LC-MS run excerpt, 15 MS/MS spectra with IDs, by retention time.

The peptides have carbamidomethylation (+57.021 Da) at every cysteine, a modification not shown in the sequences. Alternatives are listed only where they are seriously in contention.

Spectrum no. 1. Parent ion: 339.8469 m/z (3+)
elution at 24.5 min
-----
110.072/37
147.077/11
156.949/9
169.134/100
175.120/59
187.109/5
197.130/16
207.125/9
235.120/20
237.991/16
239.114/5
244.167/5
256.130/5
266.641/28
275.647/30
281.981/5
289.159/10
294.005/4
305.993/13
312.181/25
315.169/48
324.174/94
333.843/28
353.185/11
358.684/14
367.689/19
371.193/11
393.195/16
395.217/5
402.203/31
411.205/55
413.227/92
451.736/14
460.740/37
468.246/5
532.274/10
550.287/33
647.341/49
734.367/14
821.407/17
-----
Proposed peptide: PVSSPHTHR (99%)
Fragment ions: a2 169.134, y5^2+ 324.174, y3 413.227, y1 175.120, y7^2+ 411.205, y5 647.341, y5-H2O^2+ 315.169, immonium H 110.072, y8^2+ 460.740, y4 550.287, y7-H2O^2+ 402.203, y4^2+ 275.647, p-H2O^3+ 333.843, y4-H2O^2+ 266.641, y2 312.181, PH internal 235.120, y6^2+ 367.689, y7 821.407, b2 197.130, y6 734.367, y8-H2O^2+ 451.736, y6-H2O^2+ 358.684, b4-H2O 353.185, b4 371.193, y4-H2O 532.274, PH-CO internal 207.125, b5 468.246, y3-H2O 395.217, HT internal 239.114, VS internal 187.109

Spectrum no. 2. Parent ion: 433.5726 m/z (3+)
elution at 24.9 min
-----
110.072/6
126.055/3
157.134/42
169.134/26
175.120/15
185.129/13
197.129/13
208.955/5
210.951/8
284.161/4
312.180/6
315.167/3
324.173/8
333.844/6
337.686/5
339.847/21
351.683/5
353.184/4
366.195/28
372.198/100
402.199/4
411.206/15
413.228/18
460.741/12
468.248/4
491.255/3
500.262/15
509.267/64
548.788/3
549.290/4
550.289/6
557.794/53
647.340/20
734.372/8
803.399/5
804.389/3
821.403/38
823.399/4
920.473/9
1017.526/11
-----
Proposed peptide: ALPPVSSPHTHR (99%)
Fragment ions: y10^3+ 372.198, y9^2+ 509.267, y10^2+ 557.794, a2 157.134, y7 821.403, PV-CO internal 169.134, y9^3+ 339.847, y5 647.340, y3 413.228, y1 175.120, y9-H2O^2+ 500.262, y7^2+ 411.206, PV internal 197.129, b2 185.129, y8^2+ 460.741, y9 1017.526, y8 920.473, y5^2+ 324.173, y6 734.372, immonium H 110.072, y4 550.289, y2 312.180, y7-H2O 803.399, PPVSS internal 468.248, PVS internal 284.161, y7-H2O^2+ 402.199, y10-H2O^2+ 13C 549.290, y10-H2O^2+ 548.788, y5-H2O^2+ 315.167

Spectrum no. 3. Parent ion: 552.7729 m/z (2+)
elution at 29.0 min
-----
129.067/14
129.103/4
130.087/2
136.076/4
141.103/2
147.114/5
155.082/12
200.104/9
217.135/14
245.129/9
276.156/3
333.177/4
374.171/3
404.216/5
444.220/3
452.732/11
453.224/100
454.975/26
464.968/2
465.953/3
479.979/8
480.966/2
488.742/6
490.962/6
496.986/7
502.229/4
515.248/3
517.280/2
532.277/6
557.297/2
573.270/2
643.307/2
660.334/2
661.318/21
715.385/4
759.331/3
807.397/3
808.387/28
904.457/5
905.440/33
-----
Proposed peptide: AGAPFEQAGQ[Deamidated]K (99%)
Fragment ions: y8^2+ 453.224, y8 905.440, y7 808.387, y6 661.318, PF-CO internal 217.135, b2 129.067, b3 200.104, PF internal 245.129, y9^2+ 488.742, y5 532.277, y4 404.216, y1 147.114, y1-H2O 129.103, PFEQ internal 502.229, y3 333.177, PFE internal 374.171, y5-NH3 515.248, y2 276.156, y1-NH3 130.087, y6-H2O 643.307, b6 573.270

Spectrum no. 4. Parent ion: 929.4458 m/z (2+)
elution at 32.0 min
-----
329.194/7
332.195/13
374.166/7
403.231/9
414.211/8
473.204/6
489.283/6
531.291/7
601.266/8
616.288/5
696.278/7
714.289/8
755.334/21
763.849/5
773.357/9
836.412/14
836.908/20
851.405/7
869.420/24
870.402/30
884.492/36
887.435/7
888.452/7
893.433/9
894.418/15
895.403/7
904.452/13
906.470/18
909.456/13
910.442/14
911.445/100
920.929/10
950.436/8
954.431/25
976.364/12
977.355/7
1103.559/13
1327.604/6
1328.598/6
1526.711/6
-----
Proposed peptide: GEARPEDAGAPFEQAGQK (90%)
Fragment ions: b10 954.431, b7 755.334, y16^2+ 13C 836.908, y16^2+ 836.412, y11 1103.559, y8 904.452, y3 332.195, p-NH3^2+ 920.929, y4 403.231, b4 414.211, y5 531.291, y8-NH3 887.435, b13 13C 1328.598, b13 1327.604, b15 1526.711, b15^2+ 763.849

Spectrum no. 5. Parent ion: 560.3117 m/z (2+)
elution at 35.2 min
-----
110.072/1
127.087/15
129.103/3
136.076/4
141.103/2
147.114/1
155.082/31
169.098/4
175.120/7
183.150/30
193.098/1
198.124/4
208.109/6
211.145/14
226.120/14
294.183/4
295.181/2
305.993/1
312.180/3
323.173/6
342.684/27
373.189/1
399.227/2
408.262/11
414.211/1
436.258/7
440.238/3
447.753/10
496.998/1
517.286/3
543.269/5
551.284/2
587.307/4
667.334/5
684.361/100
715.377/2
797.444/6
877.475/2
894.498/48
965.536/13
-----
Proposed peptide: GPAPIPFQHR (99%)
Fragment ions: y5 684.361, y7 894.498, b2 155.082, PI-CO internal 183.150, y5^2+ 342.684, a2 127.087, PI internal 211.145, b3 226.120, y8 965.536, a5 408.262, y7^2+ 447.753, y1 175.120, b5 436.258, b4 323.173, y6 797.444, b3-H2O 208.109, y5-NH3 667.334, a3 198.124, y4 587.307, PA internal 169.098, y2 312.180, y3 440.238, a4 295.181, y7-NH3 877.475, PA-CO internal 141.103, y6^2+ 399.227, PFQ internal 373.189, immonium H 110.072

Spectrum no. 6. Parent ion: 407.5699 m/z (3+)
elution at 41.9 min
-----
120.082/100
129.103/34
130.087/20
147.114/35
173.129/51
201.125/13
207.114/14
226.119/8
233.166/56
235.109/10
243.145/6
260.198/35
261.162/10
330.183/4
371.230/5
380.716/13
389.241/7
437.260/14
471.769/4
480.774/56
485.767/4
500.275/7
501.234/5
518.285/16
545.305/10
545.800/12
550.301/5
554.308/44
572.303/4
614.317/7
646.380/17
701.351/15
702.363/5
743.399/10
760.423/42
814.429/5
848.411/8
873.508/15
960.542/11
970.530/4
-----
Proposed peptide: LFSLNKEELK (99%)
Fragment ions: immonium F 120.082, y8^2+ 480.774, a2 233.166, SL-CO internal 173.129, y9^2+ 554.308, y6 760.423, y1 147.114, y2 260.198, y1-H2O 129.103, y1-NH3 130.087, y5 646.380, y4 518.285, y7 873.508, FS-CO internal 207.114, y7^2+ 437.260, y6^2+ 380.716, SL internal 201.125, y9-NH3^2+ 545.800, y8 960.542, b2 261.162, y9-H2O^2+ 545.305, y6-NH3 743.399, FS internal 235.109, y4-H2O 500.275, y3 389.241, NK internal 243.145, NKEE internal 501.234, y3-H2O 371.230, y8-H2O^2+ 471.769, b3-H2O 330.183

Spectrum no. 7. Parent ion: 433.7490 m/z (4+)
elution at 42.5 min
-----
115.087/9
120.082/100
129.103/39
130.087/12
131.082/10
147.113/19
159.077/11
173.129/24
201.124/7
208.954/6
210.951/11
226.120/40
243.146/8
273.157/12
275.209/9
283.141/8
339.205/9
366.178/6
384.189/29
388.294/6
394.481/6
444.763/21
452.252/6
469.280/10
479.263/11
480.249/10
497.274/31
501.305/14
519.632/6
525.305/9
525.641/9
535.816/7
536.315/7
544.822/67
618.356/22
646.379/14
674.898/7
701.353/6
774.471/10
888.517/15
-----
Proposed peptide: TGPQLFSLNKEELKK (99%)
Fragment ions: immonium F 120.082, y9^2+ 544.822, PQ internal 226.120, y1-H2O 129.103, b5 497.274, b4 384.189, SL-CO internal 173.129, y10^2+ 618.356, y7^2+ 444.763, y1 147.113, y7 888.517, y8^2+ 501.305, y5 646.379, y1-NH3 130.087, b2 159.077, b5-H2O 479.263, b5-NH3 480.249, a5 469.280, y6 774.471, a2 131.082, y13^3+ 13C 525.641, y2 275.209, PQL internal 339.205, y13^3+ 525.305, NK internal 243.146, GPQ internal 283.141, y11^2+ 674.898, y9-H2O^2+ 13C 536.315, y9-H2O^2+ 535.816, SL internal 201.124, b4-H2O 366.178, y3 388.294

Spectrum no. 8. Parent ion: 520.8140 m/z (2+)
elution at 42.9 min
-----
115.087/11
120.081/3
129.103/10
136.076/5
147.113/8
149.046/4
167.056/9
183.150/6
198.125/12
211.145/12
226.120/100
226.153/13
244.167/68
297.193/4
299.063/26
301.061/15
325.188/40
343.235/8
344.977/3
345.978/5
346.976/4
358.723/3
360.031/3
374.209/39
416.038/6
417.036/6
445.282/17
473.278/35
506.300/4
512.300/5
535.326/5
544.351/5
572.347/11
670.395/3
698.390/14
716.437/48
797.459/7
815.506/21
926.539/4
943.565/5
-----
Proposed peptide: PQVPLYVPK (99%)
Fragment ions: b2 226.120, y2 244.167, y6 716.437, b3 325.188, PLY internal 374.209, VPLY internal 473.278, y7 815.506, b6 698.390, a2 198.125, PL internal 211.145, y1-H2O 129.103, y3 343.235, y1 147.113, b7 797.459, PL-CO internal 183.150, p-NH3^2+ 512.300, y8 943.565, immonium Y 136.076, b5 535.326, y4 506.300, a3 297.193, y8-NH3 926.539, y6^2+ 358.723, a6 670.395

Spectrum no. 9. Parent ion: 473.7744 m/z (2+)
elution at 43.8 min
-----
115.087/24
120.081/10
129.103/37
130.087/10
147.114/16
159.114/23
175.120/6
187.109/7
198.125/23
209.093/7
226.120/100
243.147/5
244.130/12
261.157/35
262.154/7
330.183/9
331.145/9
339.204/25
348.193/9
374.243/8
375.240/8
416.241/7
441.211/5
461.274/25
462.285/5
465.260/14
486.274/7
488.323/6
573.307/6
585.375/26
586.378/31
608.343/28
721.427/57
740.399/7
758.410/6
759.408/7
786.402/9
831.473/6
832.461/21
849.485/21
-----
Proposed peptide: PQLFSLNK (99%)
Fragment ions: b2 226.120, y6 721.427, y1-H2O 129.103, y2 261.157, y5 608.343, b3 339.204, y4 461.274, a2 198.125, y7 849.485, y7-NH3 832.461, y1 147.114, p-NH3^2+ 465.260, y2-NH3 244.130, y1-NH3 130.087, immonium F 120.081, LFS internal 348.193, LFS-H2O internal 330.183, y3 374.243, b2-NH3 209.093, y7-H2O^2+ 416.241, b4 486.274, b5 573.307, y7-H2O 831.473, y2-H2O 243.147

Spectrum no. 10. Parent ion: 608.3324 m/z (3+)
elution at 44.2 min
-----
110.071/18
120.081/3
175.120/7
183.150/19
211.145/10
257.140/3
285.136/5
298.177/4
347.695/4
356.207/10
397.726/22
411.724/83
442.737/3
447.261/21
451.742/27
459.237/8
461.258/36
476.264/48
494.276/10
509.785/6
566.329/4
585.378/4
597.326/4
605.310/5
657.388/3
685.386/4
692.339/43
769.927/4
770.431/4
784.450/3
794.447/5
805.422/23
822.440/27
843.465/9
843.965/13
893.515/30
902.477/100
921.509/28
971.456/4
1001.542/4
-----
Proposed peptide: [Acetyl]-KNRVGPQVPLSEPGFR (90%)
Fragment ions: y8 902.477, y4 476.264, y6 692.339, b8^2+ 461.258, y8^2+ 451.742, y7 805.422, PL-CO internal 183.150, PL internal 211.145, y4-NH3 459.237, y1 175.120, b9^2+ 509.785, y5 605.310, y14^2+ 13C 770.431, y9 1001.542, b10^2+ 566.329, PLS internal 298.177, y14^2+ 769.927, immonium F 120.081, y8-H2O^2+ 442.737

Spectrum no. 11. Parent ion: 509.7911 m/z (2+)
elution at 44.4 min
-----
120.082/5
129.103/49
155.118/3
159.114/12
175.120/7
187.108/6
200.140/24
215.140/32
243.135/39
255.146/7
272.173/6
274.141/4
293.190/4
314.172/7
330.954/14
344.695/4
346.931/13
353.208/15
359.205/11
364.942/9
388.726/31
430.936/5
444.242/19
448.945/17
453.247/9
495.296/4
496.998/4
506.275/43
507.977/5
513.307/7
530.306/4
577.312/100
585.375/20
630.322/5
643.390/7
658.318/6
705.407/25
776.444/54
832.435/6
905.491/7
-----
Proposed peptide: LEAKAFSPR (99%)
Fragment ions: y5 577.312, y7 776.444, y4 506.275, b2 243.135, a2 215.140, y7^2+ 388.726, y6 705.407, AK internal 200.140, y8-H2O^2+ 444.242, y6^2+ 353.208, y3 359.205, y8^2+ 453.247, y1 175.120, b3 314.172, y8 905.491, y2-NH3 255.146, b5 513.307, y2 272.173, immonium F 120.082, b5-H2O 495.296, y6-NH3^2+ 344.695

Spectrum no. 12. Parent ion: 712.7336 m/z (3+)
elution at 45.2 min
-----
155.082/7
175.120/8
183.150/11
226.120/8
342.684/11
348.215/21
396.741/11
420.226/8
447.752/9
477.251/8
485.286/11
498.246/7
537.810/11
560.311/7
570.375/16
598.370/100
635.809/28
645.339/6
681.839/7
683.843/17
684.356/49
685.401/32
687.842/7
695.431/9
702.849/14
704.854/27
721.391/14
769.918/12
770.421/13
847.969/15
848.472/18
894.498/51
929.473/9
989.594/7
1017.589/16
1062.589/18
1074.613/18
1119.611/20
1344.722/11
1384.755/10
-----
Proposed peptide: RQSILPPPQGPAPIPFQHR (99%)
Fragment ions: b5 598.370, y7 894.498, y5 684.356, b6^2+ 348.215, y10 1119.611, b10 1074.613, y9 1062.589, b9 1017.589, a5 570.375, y13^2+ 721.391, y14^2+ 13C 770.421, y14^2+ 769.918, b10^2+ 537.810, y5^2+ 342.684, b7^2+ 396.741, y12 1344.722, b4 485.286, y7^2+ 447.752, PPPQ internal 420.226, y1 175.120, PPPQG internal 477.251, PQ internal 226.120, a9 989.594, y10^2+ 560.311, GP internal 155.082

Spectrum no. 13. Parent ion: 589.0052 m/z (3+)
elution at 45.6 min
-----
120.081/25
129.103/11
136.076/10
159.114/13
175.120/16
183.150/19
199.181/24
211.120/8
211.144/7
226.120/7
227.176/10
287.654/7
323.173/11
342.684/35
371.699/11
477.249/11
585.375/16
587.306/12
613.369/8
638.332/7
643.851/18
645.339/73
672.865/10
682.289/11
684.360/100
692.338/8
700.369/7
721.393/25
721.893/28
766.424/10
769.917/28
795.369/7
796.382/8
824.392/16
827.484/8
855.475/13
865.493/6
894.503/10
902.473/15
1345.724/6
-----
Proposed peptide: ILPPPQGPAPIPFQHR (90%)
Fragment ions: y5 684.360, y5^2+ 342.684, y13^2+ 13C 721.893, y14^2+ 769.917, y13^2+ 721.393, immonium F 120.081, a2 199.181, LP-CO internal 183.150, y1 175.120, y4 587.306, PPQ internal 323.173, PPPQG internal 477.249, y7 894.503, y12^2+ 672.865, b2 227.176, LP internal 211.144, PQ internal 226.120

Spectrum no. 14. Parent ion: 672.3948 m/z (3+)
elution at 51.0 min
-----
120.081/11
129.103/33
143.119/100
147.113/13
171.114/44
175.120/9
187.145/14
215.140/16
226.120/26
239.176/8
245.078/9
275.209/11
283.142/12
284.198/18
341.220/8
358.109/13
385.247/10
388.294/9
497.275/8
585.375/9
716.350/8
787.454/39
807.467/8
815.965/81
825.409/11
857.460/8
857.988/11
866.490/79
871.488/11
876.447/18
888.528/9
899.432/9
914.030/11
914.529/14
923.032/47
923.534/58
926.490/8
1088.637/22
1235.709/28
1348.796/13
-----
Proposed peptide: GILTGPQLFSLNKEELKK (99%)
Fragment ions: a2 143.119, y14^2+ 815.965, y15^2+ 866.490, y16^2+ 13C 923.534, y16^2+ 923.032, b2 171.114, y13^2+ 787.454, y1-H2O 129.103, y10 1235.709, PQ internal 226.120, y9 1088.637, b3 284.198, LT internal 215.140, LT-CO internal 187.145, y16-H2O^2+ 13C 914.529, y1 147.113, y11 1348.796, GPQ internal 283.142, y7-NH3 871.488, y16-H2O^2+ 914.030, immonium F 120.081, y2 275.209, b4 385.247, y7 888.528, y3 388.294

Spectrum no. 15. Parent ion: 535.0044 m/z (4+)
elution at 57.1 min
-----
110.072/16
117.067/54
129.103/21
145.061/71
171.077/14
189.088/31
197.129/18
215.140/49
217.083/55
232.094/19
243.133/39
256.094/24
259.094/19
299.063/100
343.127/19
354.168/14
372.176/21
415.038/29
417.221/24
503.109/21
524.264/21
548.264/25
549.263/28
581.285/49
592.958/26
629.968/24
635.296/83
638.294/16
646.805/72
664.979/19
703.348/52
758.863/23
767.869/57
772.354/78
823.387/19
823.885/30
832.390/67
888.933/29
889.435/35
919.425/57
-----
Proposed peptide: SGSELEELMNKFHSMNQR (99%)
Fragment ions: y5 635.296, y6 772.354, y10^2+ 646.805, b2 145.061, y13^2+ 832.390, y7 919.425, y12^2+ 767.869, SE internal 217.083, a2 117.067, y11^2+ 703.348, EL-CO internal 215.140, y9^2+ 581.285, EL internal 243.133, y14^2+ 13C 889.435, SE-CO internal 189.088, y13-NH3^2+ 823.885, y14^2+ 888.933, y14^3+ 592.958, y4 548.264, y3 417.221, y12-H2O^2+ 758.863, ELE internal 372.176, y8^2+ 524.264, EE internal 259.094, y13-H2O^2+ 823.387, b3 232.094, b4-H2O 343.127, y16^3+ 664.979, immonium H 110.072, y10-NH3^2+ 638.294, ELE-H2O internal 354.168

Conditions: The specimen is from Homo sapiens. Fragmentation was carried out by HCD.